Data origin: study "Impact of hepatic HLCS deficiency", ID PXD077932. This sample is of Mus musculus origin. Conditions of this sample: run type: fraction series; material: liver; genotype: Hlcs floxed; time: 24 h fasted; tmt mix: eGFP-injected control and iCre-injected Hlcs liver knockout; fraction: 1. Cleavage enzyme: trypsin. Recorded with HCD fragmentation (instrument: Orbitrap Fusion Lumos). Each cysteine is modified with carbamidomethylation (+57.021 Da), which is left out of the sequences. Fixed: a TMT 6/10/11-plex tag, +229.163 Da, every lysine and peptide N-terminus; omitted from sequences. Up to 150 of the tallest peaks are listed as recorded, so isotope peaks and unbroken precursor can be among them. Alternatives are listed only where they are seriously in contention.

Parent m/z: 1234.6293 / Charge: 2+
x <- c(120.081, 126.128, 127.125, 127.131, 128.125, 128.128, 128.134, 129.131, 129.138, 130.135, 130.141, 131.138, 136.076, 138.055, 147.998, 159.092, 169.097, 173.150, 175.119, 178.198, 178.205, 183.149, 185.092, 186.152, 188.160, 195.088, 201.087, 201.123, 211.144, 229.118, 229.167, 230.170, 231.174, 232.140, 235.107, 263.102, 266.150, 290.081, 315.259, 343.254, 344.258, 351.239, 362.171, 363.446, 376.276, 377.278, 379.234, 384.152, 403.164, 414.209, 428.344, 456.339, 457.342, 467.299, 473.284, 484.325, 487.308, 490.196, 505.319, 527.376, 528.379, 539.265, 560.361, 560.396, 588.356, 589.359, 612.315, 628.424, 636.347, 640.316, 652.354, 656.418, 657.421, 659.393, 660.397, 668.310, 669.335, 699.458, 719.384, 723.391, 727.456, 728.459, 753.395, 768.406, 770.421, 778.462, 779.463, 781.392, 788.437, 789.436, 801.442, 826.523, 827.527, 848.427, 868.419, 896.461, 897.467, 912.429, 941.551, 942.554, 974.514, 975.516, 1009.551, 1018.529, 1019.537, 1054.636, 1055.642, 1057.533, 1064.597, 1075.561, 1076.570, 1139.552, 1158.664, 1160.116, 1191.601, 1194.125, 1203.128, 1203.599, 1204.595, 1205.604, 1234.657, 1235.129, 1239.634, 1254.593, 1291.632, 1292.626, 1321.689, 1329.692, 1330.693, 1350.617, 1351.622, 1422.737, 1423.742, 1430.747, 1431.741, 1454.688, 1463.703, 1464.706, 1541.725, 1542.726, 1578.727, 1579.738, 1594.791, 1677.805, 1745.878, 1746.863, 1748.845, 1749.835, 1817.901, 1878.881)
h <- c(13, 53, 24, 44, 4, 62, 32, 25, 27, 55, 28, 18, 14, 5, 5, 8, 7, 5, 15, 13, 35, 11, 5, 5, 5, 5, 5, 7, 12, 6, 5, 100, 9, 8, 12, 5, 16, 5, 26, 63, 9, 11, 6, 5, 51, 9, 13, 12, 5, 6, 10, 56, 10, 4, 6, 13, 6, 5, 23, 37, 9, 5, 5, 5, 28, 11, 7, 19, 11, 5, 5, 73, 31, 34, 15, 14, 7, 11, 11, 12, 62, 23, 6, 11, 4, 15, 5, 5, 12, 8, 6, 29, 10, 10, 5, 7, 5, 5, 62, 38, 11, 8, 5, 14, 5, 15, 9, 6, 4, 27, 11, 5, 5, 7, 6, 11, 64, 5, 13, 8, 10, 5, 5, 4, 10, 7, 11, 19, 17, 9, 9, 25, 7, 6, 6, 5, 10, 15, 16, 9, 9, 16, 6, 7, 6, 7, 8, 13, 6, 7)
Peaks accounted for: y1 +K at 376.276, y2 +E at 505.319, y3 +M[+15.9949] at 652.354, y4 +A at 723.391, y7 +TWE at 1139.552, y8 +D at 1254.593, b1 +L at 343.254, b2 +L at 456.339, b3 +A at 527.376, b4 +E at 656.418, b5 +A at 727.456, b6 +V at 826.523, b7 +D at 941.551, b8 +L at 1054.636, b10 +CD at 1329.692, b11 +T at 1430.747, b13 +WE at 1745.878, y2-H2O at 487.308, y3-CH4SO at 588.356, y4-CH4SO at 659.393, y5-CH4SO at 788.437, y6-CH4SO at 974.514, y7-CH4SO at 1075.561, y9-CH4SO at 1350.617, y10-CH4SO at 1463.703, y11-CH4SO at 1578.727, y12-CH4SO at 1677.805, y13-CH4SO at 1748.845, a1 at 315.259, a2 at 428.344, a4 at 628.424, a5 at 699.458, int(DTW) at 403.164, int(LCDT) at 490.196, imm(W) at 159.092, cleaved tag at 230.170, reporter at 126.128, reporter at 127.125, reporter at 127.131, reporter at 128.125, reporter at 128.128, reporter at 128.134, reporter at 129.131, reporter at 129.138, reporter at 130.135, reporter at 130.141, reporter at 131.138, cleaved tag isotope at 231.174, b1 isotope at 344.258, y1 isotope at 377.278, b2 isotope at 457.342, b3 isotope at 528.379, y3-CH4SO isotope at 589.359, b4 isotope at 657.421, y4-CH4SO isotope at 660.397, b5 isotope at 728.459, y5-CH4SO isotope at 789.436, b6 isotope at 827.527, b7 isotope at 942.554, y6-CH4SO isotope at 975.516, b8 isotope at 1055.642, y7-CH4SO isotope at 1076.570, b10 isotope at 1330.693, y9-CH4SO isotope at 1351.622, b11 isotope at 1431.741, y10-CH4SO isotope at 1464.706, y11-CH4SO isotope at 1579.738, y13-CH4SO isotope at 1749.835
Peptide: LLAEAVDLCDTWEAM[+15.9949]EK
Probability: 99%
Modified residues: oxidation on M15
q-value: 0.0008
Observed mass: 2467.244 Da
Residues whose order the peaks leave open: W12-E13